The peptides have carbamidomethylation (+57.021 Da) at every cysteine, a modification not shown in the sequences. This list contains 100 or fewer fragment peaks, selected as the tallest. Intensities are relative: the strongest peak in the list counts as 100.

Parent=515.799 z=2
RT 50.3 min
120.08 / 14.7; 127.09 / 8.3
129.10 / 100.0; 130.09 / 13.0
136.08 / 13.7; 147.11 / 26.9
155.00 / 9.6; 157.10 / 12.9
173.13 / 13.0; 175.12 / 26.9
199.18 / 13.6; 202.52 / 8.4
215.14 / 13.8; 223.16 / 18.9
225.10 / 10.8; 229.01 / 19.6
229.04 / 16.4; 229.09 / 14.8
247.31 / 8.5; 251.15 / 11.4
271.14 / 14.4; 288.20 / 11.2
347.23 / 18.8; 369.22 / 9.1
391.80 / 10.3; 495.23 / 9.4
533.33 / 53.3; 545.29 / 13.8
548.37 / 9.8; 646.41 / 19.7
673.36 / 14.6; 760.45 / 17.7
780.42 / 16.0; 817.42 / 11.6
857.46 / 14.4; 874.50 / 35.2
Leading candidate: GVNNISVSLK
Conf.: high, 99%
Modified residues: none; Theoretical neutral mass: 1029.5819 Da; Intensity explained: 52%; Backbone bonds with an ion: 6 of 9; From protein: Neuron navigator 1 (NAV1, Q8NEY1); Species: Homo sapiens; Precursor neutral mass: 1029.583 Da; Order not shown by the fragments: G1-V2, S6-V7, S8-L9
Labelled peaks:
129.10,a2
130.09,y1-NH3
147.11,y1
157.10,b2
229.09,internal-NN
271.14,b3
347.23,y3
533.33,y5
646.41,y6
760.45,y7
857.46,y8-NH3
874.50,y8

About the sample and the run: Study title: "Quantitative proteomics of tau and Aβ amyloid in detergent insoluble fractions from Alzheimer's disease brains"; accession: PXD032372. The sample material stems from Homo sapiens. The sample: material: frontal cortex; clinical group: Alzheimer's disease. Proteins were subjected to digestion with trypsin. Setup: Orbitrap Eclipse, HCD.